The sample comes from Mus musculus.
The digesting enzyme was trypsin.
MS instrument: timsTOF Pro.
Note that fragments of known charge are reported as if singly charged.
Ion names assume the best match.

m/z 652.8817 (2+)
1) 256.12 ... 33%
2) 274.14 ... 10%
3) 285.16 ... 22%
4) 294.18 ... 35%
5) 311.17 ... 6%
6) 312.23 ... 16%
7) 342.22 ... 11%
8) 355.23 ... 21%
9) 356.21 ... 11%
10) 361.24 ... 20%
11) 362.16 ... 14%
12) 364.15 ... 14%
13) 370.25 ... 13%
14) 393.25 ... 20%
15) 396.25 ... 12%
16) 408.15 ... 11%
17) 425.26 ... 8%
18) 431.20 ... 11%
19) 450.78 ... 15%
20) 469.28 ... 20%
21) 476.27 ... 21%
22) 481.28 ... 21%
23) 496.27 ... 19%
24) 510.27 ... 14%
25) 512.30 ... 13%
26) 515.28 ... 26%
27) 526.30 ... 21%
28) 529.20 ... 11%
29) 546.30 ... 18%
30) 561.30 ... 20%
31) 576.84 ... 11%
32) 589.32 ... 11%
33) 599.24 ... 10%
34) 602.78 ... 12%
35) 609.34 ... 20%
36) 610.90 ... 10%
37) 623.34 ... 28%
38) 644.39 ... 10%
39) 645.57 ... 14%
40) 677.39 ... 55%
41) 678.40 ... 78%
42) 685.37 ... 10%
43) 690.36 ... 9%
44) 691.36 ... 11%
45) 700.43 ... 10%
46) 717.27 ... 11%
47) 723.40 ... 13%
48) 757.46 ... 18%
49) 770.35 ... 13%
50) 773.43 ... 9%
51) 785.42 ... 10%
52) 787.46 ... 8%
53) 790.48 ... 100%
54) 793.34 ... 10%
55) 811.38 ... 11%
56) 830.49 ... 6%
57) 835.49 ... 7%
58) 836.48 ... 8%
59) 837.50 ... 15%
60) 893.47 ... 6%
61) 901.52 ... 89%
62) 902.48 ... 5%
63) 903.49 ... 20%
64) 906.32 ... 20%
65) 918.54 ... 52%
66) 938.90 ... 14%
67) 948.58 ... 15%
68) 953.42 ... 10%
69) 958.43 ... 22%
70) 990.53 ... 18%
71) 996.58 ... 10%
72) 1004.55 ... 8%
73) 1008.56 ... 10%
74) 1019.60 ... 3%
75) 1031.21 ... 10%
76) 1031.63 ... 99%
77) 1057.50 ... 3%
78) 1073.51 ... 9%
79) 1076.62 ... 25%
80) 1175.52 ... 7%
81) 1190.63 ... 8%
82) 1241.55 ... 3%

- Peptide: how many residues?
  Peptide length = 12 residues.

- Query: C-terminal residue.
  K (lysine).

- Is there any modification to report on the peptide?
  None to report.

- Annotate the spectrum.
  y2 (294.18) | y3 (393.25) | y6 (677.39) | y7 (790.48) | y8 (918.54) | y9 (1031.63) | b3 (274.14) | b5 (515.28) | y8-NH3 (901.52) | b3-H2O (256.12) | internal LGN (285.16)

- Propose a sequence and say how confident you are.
  SSVLQLGNIVFK - 99%

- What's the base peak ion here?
  m/z 790.48 is identified as y7, representing the last 7 residues (LGNIVFK), charge 1+.

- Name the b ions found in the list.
  b3 and b5.

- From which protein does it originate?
  Myosin-11 (Myh11, O08638), residues 351 to 362.

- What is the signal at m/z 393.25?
  The signal at m/z 393.25 corresponds to y3, namely the last 3 residues (VFK), charge 1+.